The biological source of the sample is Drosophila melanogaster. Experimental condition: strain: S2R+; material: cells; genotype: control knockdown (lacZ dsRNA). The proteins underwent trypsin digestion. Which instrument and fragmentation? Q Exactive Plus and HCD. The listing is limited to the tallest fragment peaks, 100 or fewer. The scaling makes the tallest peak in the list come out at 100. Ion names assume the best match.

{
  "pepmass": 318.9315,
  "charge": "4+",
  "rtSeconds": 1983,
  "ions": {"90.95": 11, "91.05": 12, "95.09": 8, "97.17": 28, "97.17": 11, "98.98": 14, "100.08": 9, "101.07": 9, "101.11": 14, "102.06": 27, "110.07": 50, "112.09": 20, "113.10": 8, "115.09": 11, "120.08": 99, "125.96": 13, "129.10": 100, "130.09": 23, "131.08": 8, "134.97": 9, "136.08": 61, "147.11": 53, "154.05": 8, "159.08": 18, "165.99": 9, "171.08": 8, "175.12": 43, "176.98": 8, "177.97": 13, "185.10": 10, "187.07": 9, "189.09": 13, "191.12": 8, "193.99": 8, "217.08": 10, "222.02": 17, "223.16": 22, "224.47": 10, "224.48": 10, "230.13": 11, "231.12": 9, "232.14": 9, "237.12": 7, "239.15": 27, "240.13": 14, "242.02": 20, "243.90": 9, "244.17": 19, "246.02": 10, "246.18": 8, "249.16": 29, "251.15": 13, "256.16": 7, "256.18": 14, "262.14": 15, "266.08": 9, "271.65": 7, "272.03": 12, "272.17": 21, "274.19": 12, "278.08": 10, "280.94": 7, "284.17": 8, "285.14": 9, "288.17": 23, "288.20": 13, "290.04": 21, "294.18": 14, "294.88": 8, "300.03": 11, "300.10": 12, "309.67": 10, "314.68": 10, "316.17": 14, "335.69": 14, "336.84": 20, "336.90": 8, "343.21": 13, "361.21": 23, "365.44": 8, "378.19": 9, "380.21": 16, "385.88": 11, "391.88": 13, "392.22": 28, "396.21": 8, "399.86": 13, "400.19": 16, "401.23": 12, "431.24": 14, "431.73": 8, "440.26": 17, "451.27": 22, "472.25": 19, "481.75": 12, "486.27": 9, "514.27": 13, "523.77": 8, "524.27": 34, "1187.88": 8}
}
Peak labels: 147.11 [y(1)], 294.18 [y(2)], 431.24 [y(3)], 230.13 [y(5)+++], 401.23 [y(6)++], 391.88 [y(9)+++], 256.18 [b(2)], 343.21 [b(3)], 472.25 [b(4)], 129.10 [y(1)-H2O], 130.09 [y(1)-NH3], 335.69 [y(5)-H2O++], 239.15 [b(2)-NH3], 120.08 [b(2)-NH3++], 314.68 [parent-NH3++++], 486.27 [int. RSEI], 101.11 [K immonium], 102.06 [E immonium], 110.07 [H immonium], 112.09 [R-NH3 immonium]
Putative peptide: VRSEIEKHFK 99%
Monoisotopic mass: 1271.6986 Da
Precursor error: -1.4 ppm
Share of listed intensity explained: 34%
Protein's organism: Drosophila melanogaster